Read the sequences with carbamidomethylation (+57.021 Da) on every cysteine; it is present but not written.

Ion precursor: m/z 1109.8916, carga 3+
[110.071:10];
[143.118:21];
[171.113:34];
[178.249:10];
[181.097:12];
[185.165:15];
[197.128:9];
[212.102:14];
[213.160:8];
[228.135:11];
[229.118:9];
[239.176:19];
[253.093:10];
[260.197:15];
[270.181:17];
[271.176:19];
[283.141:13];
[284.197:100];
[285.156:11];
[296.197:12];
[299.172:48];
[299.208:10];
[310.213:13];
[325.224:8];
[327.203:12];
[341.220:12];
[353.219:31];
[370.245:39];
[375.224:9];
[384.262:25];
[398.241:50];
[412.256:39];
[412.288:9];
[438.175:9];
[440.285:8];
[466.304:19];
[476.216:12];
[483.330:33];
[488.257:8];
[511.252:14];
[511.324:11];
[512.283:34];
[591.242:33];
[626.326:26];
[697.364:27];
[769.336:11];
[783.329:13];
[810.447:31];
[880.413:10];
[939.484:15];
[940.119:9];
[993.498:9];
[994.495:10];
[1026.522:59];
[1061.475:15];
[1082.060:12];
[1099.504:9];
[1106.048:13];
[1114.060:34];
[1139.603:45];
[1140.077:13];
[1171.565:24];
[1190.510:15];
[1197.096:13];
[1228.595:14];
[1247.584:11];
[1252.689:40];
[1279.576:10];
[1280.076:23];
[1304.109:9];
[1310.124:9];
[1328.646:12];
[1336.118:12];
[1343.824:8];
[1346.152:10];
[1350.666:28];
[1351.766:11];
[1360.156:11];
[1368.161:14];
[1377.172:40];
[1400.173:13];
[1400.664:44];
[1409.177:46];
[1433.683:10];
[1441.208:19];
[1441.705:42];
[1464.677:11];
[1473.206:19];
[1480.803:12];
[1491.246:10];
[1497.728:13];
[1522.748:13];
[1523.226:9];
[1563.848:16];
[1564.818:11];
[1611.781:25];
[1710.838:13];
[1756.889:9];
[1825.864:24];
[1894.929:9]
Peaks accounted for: 260.197 y2, 375.224 y3, 512.283 y4, 626.326 y5, 697.364 y6, 810.447 y7, 939.484 y8, 1026.522 y9, 1139.603 y10, 1252.689 y11, 1351.766 y12, 1480.803 y13, 1756.889 y15, 1114.060 y19^2, 1171.565 y20^2, 1228.595 y21^2, 1310.124 y22^2, 1409.177 y24^2, 1473.206 y26^2, 1522.748 y27^2, 171.113 b2, 284.197 b3, 440.285 b5, 511.324 b6, 1563.848 y14-64, 1082.060 y19-64^2, 1377.172 y24-64^2, 1400.664 y24-17^2, 1441.208 y26-64^2, 1400.173 b26-17^2, 143.118 a2, 483.330 a6, 228.135 internal VGA, 270.181 internal IVG, 299.172 internal IAN, 341.220 internal IVGA, 438.175 internal ANHD, 476.216 internal PTYN, 591.242 internal PTYNN(+0.98), 110.071 imm(H), 1441.705 y26-64^2+i
Match: GLIVGAPTYNN(+0.98)GLYHEM(+15.99)EVLLSEIANHDIK
ID confidence: 95%
Could also be: nothing close
Modifications: deamidation on N11 and oxidation on M17
Explained intensity: 55%
Cleavages seen: 22 of 29
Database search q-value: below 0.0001
Order not shown by the fragments: G1-L2, P7-T8, G12-H15, E16-M17, I29-K30

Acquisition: The sample was obtained from Prevotella intermedia ATCC 25611 = DSM 20706. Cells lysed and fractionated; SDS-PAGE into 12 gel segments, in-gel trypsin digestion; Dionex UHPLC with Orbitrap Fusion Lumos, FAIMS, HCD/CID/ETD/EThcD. Sample details: strain: ATCC 25611. Digested with trypsin. These spectra were measured on Orbitrap Fusion Lumos.